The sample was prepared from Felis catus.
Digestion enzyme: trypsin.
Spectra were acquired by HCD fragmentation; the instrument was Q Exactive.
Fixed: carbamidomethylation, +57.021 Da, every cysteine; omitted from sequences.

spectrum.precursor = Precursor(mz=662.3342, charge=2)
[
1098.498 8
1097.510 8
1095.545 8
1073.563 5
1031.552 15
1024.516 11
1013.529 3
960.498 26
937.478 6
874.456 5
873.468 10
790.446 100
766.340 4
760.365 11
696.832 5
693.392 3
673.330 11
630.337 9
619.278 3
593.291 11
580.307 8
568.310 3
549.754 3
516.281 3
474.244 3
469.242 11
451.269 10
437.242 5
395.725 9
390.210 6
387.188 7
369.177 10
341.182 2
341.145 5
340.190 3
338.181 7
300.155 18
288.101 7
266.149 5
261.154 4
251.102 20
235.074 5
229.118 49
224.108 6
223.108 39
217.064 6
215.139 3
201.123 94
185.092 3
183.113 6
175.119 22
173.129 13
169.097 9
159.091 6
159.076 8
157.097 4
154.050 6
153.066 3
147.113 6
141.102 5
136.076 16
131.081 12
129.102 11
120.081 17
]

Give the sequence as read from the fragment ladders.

At charge 2+, a precursor m/z of 662.3342 gives a neutral mass of 1322.654 Da.

Beginning at water plus a proton (19.018), read the y ions from the C-terminus:
y1 175.119: +156.101 = R
y2 338.181: +163.062 = Y
y3 451.269: +113.088 = L/I
y4 580.307: +129.038 = E
y5 693.392: +113.085 = L/I
y6 790.446: +97.054 = P
y7 937.478: +147.032 = M(+15.99)
y8 1024.516: +87.038 = S
y9 1095.545: +71.029 = A
The last y ion falls 228.12 short of MH+, which corresponds to a mass that would fit D + L/I, or E + V

Start at 1.007 (a proton) and follow the b series from the N-terminus:
b2 229.118: +228.111 = a mass that would fit D + L/I, or E + V, or M + P
b3 300.155: +71.037 = A
b4 387.188: +87.033 = S

The steps fix [228.111 Da]ASM[+15.9949]PLELYR, where a mass stands for residues that they leave open. L = Leu or Ile.

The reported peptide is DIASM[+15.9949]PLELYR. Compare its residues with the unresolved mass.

- DI: calculated 228.111, observed 228.111
Total: 1322.654 Da calculated, 1322.654 Da from the precursor.

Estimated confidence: firm
Marked peaks:
  131.081 int(AS-CO)
  136.076 Imm-Y
  159.076 int(AS)
  175.119 y1
  201.123 a2
  217.064 int(SM[+15.9949]-H2O)
  229.118 b2
  235.074 int(SM[+15.9949])
  300.155 b3
  338.181 y2
  369.177 b4-H2O
  387.188 b4
  395.725 y6++
  437.242 y7-CH4SO++
  451.269 y3
  469.242 y7++
  580.307 y4
  630.337 precursor-CH4SO++
  693.392 y5
  790.446 y6
  937.478 y7
  1024.516 y8
  1031.552 y9-CH4SO
  1095.545 y9